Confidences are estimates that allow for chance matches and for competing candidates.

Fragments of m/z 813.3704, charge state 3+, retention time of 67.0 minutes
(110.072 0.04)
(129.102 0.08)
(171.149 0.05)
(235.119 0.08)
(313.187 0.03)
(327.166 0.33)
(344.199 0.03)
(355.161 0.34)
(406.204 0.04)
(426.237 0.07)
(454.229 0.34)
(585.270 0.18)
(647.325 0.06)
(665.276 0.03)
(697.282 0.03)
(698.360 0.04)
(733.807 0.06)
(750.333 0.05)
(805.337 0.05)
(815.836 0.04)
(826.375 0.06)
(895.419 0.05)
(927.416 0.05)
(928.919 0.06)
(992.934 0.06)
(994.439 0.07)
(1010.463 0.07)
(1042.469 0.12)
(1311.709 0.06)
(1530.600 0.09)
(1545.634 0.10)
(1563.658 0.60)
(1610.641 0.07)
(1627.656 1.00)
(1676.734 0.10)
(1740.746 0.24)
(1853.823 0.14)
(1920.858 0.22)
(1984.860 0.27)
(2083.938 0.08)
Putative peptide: [Gln->pyro-Glu]-QSGVVMLLPHSM[Oxidation]EGM[Oxidation]GPEHSSGR
Estimated confidence: 90%
PTMs: cyclisation to pyroglutamate on the N-terminus, oxidation on M12 and oxidation on M15
Calculated mass: 2437.0825 Da
Explained intensity: 87%
Backbone bonds with an ion: 9 of 22
Residues whose order the peaks leave open: Q1-V4, S11-M15, G16-H19, S20-R23
Peak labels:
- y4, 406.204
- y8, 826.375
- y13(2+), 697.282
- y14, 1530.600
- y15, 1627.656
- y16, 1740.746
- y17, 1853.823
- y17(2+), 927.416
- y18, 1984.860
- y18(2+), 992.934
- y19, 2083.938
- y19(2+), 1042.469
- b4, 355.161
- b5, 454.229
- b6, 585.270
- b7, 698.360
- y13-CH4SO(2+), 665.276
- y15-CH4SO, 1563.658
- y15-NH3, 1610.641
- y15-H2O(2+), 805.337
- y16-CH4SO, 1676.734
- y17-CH4SO(2+), 895.419
- y18-CH4SO, 1920.858
- a4, 327.166
- a5, 426.237
- internal PH, 235.119
- internal VML, 344.199
- imm(H), 110.072

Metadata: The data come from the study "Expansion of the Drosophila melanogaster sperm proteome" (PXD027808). The sample analysed here came from Drosophila melanogaster. Sperm in LDS buffer with reducing agent, 1D SDS-PAGE, in-gel trypsin digestion; nano C18 EASY-spray column, 120 min acetonitrile gradient; Q Exactive, data-dependent Top 20 MS/MS. Recorded for this sample: strain: w1118; material: sperm from seminal vesicles; time: 7 days old; medium: cornmeal medium. Protease used: trypsin. The instrument used was Q Exactive.